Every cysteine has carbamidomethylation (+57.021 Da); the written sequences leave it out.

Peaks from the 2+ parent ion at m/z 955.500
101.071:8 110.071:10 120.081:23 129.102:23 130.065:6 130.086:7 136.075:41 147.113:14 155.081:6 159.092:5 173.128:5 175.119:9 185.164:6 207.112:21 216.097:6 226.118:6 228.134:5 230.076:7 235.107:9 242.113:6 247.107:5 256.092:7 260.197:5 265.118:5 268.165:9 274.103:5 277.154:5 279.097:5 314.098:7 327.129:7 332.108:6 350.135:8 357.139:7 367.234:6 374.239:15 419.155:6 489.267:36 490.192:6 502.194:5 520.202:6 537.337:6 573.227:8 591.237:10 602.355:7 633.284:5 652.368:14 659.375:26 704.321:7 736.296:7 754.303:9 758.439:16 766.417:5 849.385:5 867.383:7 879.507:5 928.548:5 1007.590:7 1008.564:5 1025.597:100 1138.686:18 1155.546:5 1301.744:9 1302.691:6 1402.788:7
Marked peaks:
147.113 y1 +K
260.197 y2 +I
374.239 y3 +N
489.267 y4 +N[Deamidated]
602.355 y5 +L
659.375 y6 +G
758.439 y7 +V
928.548 y9 +GI
1025.597 y10 +P
1138.686 y11 +L
1301.744 y12 +Y
1402.788 y13 +T
235.107 b2 +AY
350.135 b3 +D
129.102 y1-H2O
130.086 y1-NH3
1008.564 y10-NH3
490.192 b5-H2O
591.237 b6-H2O
754.303 b7-H2O
867.383 b8-H2O
207.112 a2
155.081 PG internal
228.134 NI internal
230.076 N[Deamidated]N internal
247.107 TY-H2O internal
256.092 DGT-H2O internal
265.118 TY internal
268.165 LPG internal
274.103 DGT internal
277.154 YL internal
279.097 YD internal
367.234 PGIV internal
537.337 PGIVGL internal
136.075 immonium Y
Best candidate: AYDGTTYLPGIVGLN[Deamidated]NIK (0.95)
PTMs: deamidation on N15
Formula: C87H136N20O28
Theoretical neutral mass: 1908.9833 Da
Bonds covered: 14 of 17
Protein's organism: Homo sapiens

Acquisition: Source organism: Homo sapiens. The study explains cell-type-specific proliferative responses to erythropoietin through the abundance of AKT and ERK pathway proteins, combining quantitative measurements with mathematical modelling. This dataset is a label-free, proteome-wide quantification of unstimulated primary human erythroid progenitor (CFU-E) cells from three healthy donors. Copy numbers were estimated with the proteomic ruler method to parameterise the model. Conditions of this sample: strain: primary erythroid progenitor (CFU-E) cells; material: whole cell lysate; clinical group: healthy donor; treatment: unstimulated, growth factor deprived; method: label-free LC-MS/MS, Q Exactive. Protease: trypsin. Acquired with HCD fragmentation.